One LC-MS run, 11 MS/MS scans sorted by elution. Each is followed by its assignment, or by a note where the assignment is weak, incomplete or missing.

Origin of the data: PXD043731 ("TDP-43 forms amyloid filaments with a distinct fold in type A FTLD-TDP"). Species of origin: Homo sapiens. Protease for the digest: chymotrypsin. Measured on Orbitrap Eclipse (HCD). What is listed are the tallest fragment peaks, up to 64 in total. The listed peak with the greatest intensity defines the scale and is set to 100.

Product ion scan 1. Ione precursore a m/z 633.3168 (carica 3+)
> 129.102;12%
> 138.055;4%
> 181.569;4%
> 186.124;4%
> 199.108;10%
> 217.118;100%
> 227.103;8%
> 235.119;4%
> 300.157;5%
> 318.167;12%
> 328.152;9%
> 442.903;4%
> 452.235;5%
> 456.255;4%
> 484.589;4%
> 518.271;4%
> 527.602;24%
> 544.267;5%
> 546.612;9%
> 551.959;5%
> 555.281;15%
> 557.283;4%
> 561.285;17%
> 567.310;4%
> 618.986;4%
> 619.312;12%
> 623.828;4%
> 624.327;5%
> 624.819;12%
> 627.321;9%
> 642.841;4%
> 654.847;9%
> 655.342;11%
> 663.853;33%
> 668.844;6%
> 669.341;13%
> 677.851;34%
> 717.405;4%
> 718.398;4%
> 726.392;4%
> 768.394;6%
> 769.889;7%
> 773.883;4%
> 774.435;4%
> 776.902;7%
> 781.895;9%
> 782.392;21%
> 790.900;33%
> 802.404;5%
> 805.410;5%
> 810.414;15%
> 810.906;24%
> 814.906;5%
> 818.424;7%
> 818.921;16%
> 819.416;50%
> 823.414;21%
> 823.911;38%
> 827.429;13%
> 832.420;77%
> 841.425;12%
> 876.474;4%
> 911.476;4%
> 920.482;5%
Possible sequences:
1. RERDSERAPASVPETPT (probable, 90%)
From protein: Phosphatidylserine lipase ABHD16A (ABHD16A, O95870) | Measured neutral mass: 1896.929 Da
Fragment assignments: y2-H2O 199.108; y2 217.118; int(PE) 227.103; y3-H2O 300.157; y3 318.167; int(PET) 328.152; y5 544.267; b4 557.283; b11-H2O++ 619.312; precursor-H2O+++ 627.321; b12-H2O++ 668.844; b12-NH3++ 669.341; b12++ 677.851; b14-H2O++ 781.895; b14-NH3++ 782.392; b14++ 790.900; b15-H2O++ 832.420; b15++ 841.425

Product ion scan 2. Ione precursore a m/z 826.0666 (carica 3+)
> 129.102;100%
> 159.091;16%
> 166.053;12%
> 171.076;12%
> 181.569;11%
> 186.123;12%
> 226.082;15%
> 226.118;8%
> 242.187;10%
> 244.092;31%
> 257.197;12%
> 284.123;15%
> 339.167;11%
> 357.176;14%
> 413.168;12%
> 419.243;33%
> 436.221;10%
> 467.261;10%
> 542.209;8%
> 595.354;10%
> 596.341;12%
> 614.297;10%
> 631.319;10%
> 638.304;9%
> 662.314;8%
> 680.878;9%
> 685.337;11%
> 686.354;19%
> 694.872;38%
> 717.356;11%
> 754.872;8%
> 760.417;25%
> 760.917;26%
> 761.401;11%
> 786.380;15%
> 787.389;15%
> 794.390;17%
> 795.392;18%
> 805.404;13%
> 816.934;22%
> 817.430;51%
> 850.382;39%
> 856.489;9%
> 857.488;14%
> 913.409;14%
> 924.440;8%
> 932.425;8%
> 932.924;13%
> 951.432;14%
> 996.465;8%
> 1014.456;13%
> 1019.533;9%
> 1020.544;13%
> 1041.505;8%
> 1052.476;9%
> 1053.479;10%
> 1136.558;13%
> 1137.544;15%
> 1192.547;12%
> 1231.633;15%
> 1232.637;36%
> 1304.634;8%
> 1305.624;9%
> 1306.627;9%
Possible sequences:
1. QDIKKPAEDEWGKTPDAMKAAM[Oxidation] (likely, 80%)
2. QDIKKPAEDEWGKTPDAM[Oxidation]KAAM (unlikely, 10%)
From protein: Ferritin light chain (FTL, P02792) | Measured neutral mass: 2475.178 Da
Fragment assignments (best match): imm. W 159.091; y1 166.053; b2-H2O 226.082; b2 244.092; int(PDA) 284.123; b3-H2O 339.167; b3 357.176; int(PAED) 413.168; y4 436.221; b4-H2O 467.261; int(PAEDE) 542.209; b5-H2O 595.354; b5-NH3 596.341; int(PDAMKA) 614.297; y6 638.304; b11-NH3++ 662.314; b13-NH3++ 754.872; y8-CH4SO 786.380; b14-NH3++ 805.404; y8 850.382; y17++ 932.425; y17++ isotope 932.924; y9 951.432; y18++ 996.465; y11 1136.558; b10-NH3 1137.544; y12-H2O 1304.634

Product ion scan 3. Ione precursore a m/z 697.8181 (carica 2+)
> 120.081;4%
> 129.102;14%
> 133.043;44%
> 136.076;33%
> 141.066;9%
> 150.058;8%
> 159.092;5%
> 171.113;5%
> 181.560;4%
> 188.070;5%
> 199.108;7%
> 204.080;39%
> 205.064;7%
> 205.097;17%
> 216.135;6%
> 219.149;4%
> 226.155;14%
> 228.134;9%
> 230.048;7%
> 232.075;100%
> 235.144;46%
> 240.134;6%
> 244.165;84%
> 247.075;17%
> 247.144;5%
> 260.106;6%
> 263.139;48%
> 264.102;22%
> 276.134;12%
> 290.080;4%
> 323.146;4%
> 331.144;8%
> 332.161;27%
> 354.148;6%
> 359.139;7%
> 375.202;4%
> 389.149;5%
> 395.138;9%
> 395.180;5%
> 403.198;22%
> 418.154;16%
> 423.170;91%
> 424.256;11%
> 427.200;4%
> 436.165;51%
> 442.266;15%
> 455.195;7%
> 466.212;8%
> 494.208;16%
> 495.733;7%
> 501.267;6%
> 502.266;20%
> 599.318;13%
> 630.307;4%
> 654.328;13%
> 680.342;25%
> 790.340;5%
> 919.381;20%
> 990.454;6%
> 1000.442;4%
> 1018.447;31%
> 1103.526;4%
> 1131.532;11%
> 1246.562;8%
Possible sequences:
1. SKEGVEC[Carbamidomethyl]EVINM (probable, 90%)
From protein: Pyruvate dehydrogenase E1 component subunit beta, mitochondrial (PDHB, P11177) | Measured neutral mass: 1393.622 Da
Fragment assignments: imm. C(cam) 133.043; y1 150.058; b2-NH3 199.108; b2 216.135; y2-NH3 247.075; y2 264.102; b5 501.267; b6 630.307; b7 790.340; b8 919.381; a9 990.454; b9-H2O 1000.442; b9 1018.447; b10 1131.532

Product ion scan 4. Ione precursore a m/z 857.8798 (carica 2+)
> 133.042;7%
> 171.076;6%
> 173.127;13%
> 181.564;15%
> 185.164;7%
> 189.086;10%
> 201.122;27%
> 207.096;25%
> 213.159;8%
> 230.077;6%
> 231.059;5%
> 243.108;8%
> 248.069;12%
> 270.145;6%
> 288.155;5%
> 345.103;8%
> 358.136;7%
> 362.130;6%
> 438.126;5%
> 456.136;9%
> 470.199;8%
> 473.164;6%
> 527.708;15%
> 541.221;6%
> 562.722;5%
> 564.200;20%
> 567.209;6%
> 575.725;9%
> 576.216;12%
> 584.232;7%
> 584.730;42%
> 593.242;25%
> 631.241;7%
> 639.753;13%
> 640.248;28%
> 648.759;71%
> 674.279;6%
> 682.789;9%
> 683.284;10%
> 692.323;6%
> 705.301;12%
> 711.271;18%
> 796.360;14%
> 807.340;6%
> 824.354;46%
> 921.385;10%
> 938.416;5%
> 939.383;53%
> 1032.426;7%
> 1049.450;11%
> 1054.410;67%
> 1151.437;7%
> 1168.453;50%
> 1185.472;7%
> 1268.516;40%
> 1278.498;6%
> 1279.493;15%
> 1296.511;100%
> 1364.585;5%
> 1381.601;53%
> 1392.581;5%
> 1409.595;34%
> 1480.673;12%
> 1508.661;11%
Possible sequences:
1. SC[Carbamidomethyl]C[Carbamidomethyl]RFLDDNQIVTS (confident, 99%)
From protein: Guanine nucleotide-binding protein G(I)/G(S)/G(T) subunit beta-1 (GNB1, P62873) | Measured neutral mass: 1713.745 Da
Fragment assignments: imm. C(cam) 133.042; int(VT-CO) 173.127; int(IV-CO) 185.164; y2-H2O 189.086; int(VT) 201.122; y2 207.096; int(IV) 213.159; int(DN) 230.077; int(DD) 231.059; int(NQ) 243.108; b2 248.069; y3-H2O 288.155; int(DDN) 345.103; int(DNQ) 358.136; b7++ 470.199; int(DDNQ) 473.164; b8++ 527.708; b4 564.200; b9-H2O++ 575.725; b9-NH3++ 576.216; b9++ 584.730; b10-H2O++ 639.753; b10-NH3++ 640.248; b10++ 648.759; b11++ 705.301; b5 711.271; b13-H2O++ 796.360; b6 824.354; b7 939.383; b8 1054.410; b9 1168.453; a10 1268.516; b10-H2O 1278.498; b10-NH3 1279.493; b10 1296.511; a11 1381.601; b11-NH3 1392.581; b11 1409.595; a12 1480.673; b12 1508.661

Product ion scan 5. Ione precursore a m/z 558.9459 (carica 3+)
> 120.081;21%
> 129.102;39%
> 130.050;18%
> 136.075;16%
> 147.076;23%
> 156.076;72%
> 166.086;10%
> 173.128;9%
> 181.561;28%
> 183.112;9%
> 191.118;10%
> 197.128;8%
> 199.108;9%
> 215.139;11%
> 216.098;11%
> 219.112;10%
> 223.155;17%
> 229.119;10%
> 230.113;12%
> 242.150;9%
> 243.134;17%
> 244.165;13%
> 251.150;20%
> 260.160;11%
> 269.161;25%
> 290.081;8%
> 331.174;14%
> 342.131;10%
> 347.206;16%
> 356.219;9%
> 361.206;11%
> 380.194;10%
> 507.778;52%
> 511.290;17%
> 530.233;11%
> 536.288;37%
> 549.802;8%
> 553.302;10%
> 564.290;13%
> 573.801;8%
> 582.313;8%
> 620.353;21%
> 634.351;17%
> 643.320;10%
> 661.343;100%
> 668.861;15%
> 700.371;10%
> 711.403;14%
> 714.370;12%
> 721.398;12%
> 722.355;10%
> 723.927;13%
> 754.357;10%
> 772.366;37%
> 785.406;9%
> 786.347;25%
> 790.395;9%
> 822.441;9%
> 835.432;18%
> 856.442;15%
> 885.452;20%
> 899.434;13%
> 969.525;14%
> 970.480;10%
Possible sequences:
1. GAYHTIELEPNRQF (confident, 99%)
From protein: Protein pelota homolog (PELO, Q9BRX2) | Measured neutral mass: 1673.816 Da
Fragment assignments: imm. F 120.081; imm. Y 136.075; y1 166.086; y5++ 331.174; int(IEL) 356.219; b5 530.233; y4 564.290; b6 643.320; y5 661.343; b7-H2O 754.357; b7 772.366; y6 790.395; b8 885.452

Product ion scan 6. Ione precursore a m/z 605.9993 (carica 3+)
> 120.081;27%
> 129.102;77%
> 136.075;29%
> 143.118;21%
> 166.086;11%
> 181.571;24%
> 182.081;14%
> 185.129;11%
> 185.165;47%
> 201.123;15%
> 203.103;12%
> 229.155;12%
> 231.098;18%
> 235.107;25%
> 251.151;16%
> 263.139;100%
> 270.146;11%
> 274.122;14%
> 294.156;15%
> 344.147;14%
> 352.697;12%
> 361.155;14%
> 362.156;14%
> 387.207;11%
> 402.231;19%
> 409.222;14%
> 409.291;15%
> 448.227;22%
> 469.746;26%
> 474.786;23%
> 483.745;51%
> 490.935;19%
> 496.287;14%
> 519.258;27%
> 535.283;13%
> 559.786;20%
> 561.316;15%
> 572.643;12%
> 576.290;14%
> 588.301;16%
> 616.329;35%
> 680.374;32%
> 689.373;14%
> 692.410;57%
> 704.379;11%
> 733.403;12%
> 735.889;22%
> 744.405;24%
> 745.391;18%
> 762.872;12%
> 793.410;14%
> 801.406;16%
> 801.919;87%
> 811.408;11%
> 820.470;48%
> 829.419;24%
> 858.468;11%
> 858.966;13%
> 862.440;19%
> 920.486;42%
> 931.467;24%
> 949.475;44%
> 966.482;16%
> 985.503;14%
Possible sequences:
1. VIDQKIEGEVRERML selected as M+1 (confident, 99%)
From protein: WASH complex subunit 5 (WASHC5, Q12768) | Measured neutral mass: 1814.976 Da (M+1 peak)
Fragment assignments: a2 185.165; y2 263.139; y5++ 352.697; y6++ 402.231; y9++ 559.786; y14+++ 572.643; y10++ 616.329; y11++ 680.374; y12-NH3++ 735.889; y12++ 744.405; y13-NH3++ 793.410; y13++ 801.919; y14++ 858.468; y14++ isotope 858.966

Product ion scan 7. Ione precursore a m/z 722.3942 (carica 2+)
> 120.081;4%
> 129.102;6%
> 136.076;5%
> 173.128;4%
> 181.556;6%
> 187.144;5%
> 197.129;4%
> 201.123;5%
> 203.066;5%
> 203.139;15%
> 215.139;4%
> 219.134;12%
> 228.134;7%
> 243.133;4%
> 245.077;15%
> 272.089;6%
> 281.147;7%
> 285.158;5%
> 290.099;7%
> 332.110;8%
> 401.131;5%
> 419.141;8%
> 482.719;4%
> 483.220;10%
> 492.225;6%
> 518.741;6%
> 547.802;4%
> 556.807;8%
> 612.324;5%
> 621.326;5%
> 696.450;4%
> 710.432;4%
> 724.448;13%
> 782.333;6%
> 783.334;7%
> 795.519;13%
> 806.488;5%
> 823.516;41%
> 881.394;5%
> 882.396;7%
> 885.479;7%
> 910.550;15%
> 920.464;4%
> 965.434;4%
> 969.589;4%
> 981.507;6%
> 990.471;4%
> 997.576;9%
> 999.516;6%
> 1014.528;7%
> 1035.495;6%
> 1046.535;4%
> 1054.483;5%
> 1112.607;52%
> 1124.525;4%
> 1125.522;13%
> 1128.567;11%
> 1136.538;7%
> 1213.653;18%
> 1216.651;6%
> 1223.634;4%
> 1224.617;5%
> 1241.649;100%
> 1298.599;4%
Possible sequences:
1. INGIRGLVSSDELA (confident, 99%)
From protein: Spectrin alpha chain, non-erythrocytic 1 (SPTAN1, Q13813) | Measured neutral mass: 1442.774 Da
Fragment assignments: int(SD) 203.066; y2 203.139; int(EL-CO) 215.139; b2 228.134; int(EL) 243.133; int(DE) 245.077; int(SSD-H2O) 272.089; b3 285.158; int(SSD) 290.099; int(SDE) 332.110; int(SSDE) 419.141; b11-H2O++ 547.802; b11++ 556.807; b12-H2O++ 612.324; b12++ 621.326; a7 696.450; b7 724.448; a8 795.519; b8-NH3 806.488; b8 823.516; b9 910.550; a10 969.589; b10 997.576; y10 1046.535; b11 1112.607; a12 1213.653; y12 1216.651; b12-H2O 1223.634; b12-NH3 1224.617; b12 1241.649

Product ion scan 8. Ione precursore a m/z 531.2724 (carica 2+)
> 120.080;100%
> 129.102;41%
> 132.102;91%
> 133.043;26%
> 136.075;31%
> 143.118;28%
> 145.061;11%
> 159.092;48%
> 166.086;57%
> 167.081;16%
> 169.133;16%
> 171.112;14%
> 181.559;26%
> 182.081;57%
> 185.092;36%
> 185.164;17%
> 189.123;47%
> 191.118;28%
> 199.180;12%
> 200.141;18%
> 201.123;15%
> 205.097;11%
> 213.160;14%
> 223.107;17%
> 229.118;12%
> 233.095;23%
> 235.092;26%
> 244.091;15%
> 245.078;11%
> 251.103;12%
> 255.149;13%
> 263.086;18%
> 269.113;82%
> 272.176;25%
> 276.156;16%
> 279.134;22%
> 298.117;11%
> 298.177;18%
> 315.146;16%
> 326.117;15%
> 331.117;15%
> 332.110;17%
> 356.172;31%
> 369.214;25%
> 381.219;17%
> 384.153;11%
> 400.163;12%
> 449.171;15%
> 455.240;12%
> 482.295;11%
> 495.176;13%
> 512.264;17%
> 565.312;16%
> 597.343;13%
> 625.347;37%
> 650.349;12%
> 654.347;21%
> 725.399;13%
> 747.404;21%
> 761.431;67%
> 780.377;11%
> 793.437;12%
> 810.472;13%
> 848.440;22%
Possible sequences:
1. SPIAIDGMSGL selected as M+1 (confident, 99%)
From protein: ELAV-like protein 3 (ELAVL3, Q14576) | Measured neutral mass: 1060.530 Da (M+1 peak)
Fragment assignments: y1 132.102; b2-H2O 167.081; y2-H2O 171.112; b2 185.092; y2 189.123; y3 276.156; b3 298.177; b4 369.214; b5 482.295; b7 654.347

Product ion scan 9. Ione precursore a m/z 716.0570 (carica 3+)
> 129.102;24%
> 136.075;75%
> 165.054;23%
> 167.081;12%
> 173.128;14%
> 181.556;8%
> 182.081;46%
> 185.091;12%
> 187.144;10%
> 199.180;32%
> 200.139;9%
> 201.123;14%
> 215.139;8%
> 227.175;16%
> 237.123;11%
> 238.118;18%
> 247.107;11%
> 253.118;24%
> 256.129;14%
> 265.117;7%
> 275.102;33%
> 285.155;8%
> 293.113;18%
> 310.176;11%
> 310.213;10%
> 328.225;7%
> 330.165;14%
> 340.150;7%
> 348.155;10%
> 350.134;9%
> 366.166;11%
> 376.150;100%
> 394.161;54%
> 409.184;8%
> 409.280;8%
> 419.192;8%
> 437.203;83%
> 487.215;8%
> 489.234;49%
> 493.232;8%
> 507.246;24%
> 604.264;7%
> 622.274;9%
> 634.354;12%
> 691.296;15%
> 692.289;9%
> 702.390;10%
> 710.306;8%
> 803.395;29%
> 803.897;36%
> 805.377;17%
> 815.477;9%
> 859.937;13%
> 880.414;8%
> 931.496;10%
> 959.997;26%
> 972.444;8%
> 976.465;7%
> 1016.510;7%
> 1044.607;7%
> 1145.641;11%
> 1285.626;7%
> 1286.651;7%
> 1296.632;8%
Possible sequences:
1. LLTVLPC[Carbamidomethyl]IRMGQEPGVAKY selected as M+1 (probable, 90%)
From protein: Claudin-11 (CLDN11, O75508) | Measured neutral mass: 2145.149 Da (M+1 peak)
Fragment assignments: imm. Y 136.075; y1 182.081; a2 199.180; b2 227.175; y2 310.176; b3-H2O 310.213; b3 328.225; b4-H2O 409.280; y6 634.354; y14++ 803.395; y14++ isotope 803.897; y15++ 859.937; y17++ 959.997

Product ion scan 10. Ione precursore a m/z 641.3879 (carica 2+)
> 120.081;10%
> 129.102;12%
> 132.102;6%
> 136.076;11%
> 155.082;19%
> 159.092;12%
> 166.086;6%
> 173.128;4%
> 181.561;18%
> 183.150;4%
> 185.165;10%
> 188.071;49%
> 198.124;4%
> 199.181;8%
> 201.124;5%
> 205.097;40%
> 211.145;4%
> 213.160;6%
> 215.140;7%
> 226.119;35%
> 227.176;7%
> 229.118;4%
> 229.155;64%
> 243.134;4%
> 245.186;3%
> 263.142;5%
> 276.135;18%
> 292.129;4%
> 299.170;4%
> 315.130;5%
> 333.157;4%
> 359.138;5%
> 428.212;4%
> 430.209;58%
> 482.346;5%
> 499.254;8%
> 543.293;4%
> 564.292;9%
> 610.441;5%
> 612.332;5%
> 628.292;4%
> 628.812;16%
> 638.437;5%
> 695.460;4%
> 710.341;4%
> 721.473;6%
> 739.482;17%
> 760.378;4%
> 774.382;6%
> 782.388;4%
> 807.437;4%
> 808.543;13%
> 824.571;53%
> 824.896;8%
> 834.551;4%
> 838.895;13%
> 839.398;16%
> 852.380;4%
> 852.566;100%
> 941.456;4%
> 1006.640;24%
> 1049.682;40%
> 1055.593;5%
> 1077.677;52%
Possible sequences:
1. LLVRGVTLPGAW (confident, 99%)
From protein: Sodium-dependent proline transporter (SLC6A7, Q99884) | Measured neutral mass: 1280.761 Da
Fragment assignments: int(PG) 155.082; imm. W 159.092; int(VT-CO) 173.128; int(LP-CO) 183.150; int(LV-CO) 185.165; a2 199.181; int(VT) 201.124; y1 205.097; int(LP) 211.145; int(LV) 213.160; int(TL) 215.140; int(PGA) 226.119; b2 227.176; y2 276.135; y3 333.157; y4 430.209; b4 482.346; y5 543.293; a6 610.441; b6 638.437; b7-H2O 721.473; b7 739.482; a8 824.571; b8-H2O 834.551; b8 852.566; b10 1006.640; a11 1049.682; y10 1055.593; b11 1077.677

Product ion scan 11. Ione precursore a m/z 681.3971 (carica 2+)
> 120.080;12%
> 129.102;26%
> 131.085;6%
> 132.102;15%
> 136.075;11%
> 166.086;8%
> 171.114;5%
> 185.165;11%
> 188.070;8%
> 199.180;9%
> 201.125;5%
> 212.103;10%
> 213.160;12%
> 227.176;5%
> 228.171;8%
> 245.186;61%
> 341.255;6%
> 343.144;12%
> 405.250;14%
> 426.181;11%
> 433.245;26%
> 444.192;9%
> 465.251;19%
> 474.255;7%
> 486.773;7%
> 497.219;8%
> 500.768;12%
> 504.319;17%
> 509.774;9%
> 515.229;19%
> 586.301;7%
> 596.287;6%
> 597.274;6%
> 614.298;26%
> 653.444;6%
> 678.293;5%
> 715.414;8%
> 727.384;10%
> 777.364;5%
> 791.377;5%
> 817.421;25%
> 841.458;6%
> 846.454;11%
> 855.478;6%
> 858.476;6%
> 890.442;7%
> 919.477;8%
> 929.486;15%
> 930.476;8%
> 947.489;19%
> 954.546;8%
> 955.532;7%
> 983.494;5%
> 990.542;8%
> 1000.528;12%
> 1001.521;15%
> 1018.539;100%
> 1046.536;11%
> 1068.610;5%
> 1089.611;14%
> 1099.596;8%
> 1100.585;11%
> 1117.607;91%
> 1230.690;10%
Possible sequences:
1. VKLYPNMTAVLL (confident, 98%)
From protein: Polyribonucleotide nucleotidyltransferase 1, mitochondrial (PNPT1, Q8TCS8) | Measured neutral mass: 1360.780 Da
Fragment assignments: y1 132.102; imm. Y 136.075; int(AV) 171.114; int(VL-CO) 185.165; int(PN) 212.103; int(VL) 213.160; y2-H2O 227.176; b2 228.171; y2 245.186; b3 341.255; int(PNM) 343.144; int(KLY) 405.250; int(PNMT) 444.192; b8-H2O++ 465.251; b8++ 474.255; b9-H2O++ 500.768; b4 504.319; b9++ 509.774; int(PNMTA) 515.229; int(PNMTAV) 614.298; b6 715.414; b7 846.454; y8 858.476; b8-H2O 929.486; b8-NH3 930.476; a9 990.542; b9-H2O 1000.528; b9-NH3 1001.521; b9 1018.539; a10 1089.611; b10-H2O 1099.596; b10-NH3 1100.585; b10 1117.607; b11 1230.690